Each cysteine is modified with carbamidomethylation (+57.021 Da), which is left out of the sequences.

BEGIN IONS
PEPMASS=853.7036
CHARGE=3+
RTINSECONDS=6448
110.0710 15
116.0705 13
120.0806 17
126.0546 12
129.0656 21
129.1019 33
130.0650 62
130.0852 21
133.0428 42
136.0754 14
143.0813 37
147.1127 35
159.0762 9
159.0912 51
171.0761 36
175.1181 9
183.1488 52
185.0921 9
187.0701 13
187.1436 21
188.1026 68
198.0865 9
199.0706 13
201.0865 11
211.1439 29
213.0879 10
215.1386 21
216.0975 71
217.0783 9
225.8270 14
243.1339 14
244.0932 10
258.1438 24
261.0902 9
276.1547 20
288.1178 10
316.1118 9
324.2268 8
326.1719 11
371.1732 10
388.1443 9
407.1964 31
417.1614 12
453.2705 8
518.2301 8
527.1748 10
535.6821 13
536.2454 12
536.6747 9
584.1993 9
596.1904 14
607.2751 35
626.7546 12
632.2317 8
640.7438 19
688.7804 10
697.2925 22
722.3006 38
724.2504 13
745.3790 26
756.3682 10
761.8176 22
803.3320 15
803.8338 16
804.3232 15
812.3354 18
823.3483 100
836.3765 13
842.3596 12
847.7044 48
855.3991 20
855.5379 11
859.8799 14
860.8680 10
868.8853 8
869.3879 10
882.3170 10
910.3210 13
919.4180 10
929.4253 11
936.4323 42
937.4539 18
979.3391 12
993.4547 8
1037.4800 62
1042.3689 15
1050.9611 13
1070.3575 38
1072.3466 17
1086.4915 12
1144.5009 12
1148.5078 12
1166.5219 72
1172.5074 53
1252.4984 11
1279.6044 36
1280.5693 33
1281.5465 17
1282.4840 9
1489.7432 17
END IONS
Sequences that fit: {"NTGDADQWCPLLETLTDAEMEK with a sodium ion in place of a proton (+21.982 Da) (unlocalised)": "probable, 90%"}
From protein: SWI/SNF-related matrix-associated actin-dependent regulator of chromatin subfamily B member 1 (SMARCB1, Q12824)
Location: 342-363
Measured neutral mass: 2558.089 Da
Explained peaks:
y7	823.3483
y10	1166.5219
b2	216.0975
a2	188.1026
y9	1037.4800
y20^2	1172.5074
internal PL-CO	183.1488
W immonium	159.0912
prec-H2O^3	847.7044
C(cam) immonium	133.0428
y8	936.4323
b9	1070.3575
y6	722.3006
y11	1279.6044
y5	607.2751
y1	147.1127
y1-H2O	129.1019
y3	407.1964
internal PL	211.1439
y13^2	745.3790
y2-H2O	258.1438
y1-NH3	130.0852
internal TL	215.1386
internal TL-CO	187.1436
y2	276.1547
y13	1489.7432
a9	1042.3689
b6	596.1904
internal LE	243.1339
b2-NH3	199.0706
b8	910.3210
y17^2	1050.9611
b7	724.2504
internal DA	187.0701
y18^2	1086.4915
internal TDAE	417.1614
y10-H2O	1148.5078
internal AE	201.0865
internal GDA	244.0932
internal CPL	371.1732
internal TDA	288.1178
internal DAE	316.1118
internal TG	159.0762
b4	388.1443
internal EM	261.0902
b2-H2O	198.0865
internal PLLE	453.2705
y4-H2O	518.2301
internal PLL	324.2268

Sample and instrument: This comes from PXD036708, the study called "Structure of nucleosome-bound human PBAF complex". The origin of the sample is Homo sapiens. Recorded for this sample: strain: Expi293F; material: purified recombinant PBAF complex bound to acetylated nucleosome; treatment: DSS cross-linking with ADP-BeF3. Proteins were proteolysed with trypsin. Mass spectrometer Q Exactive, fragmentation HCD.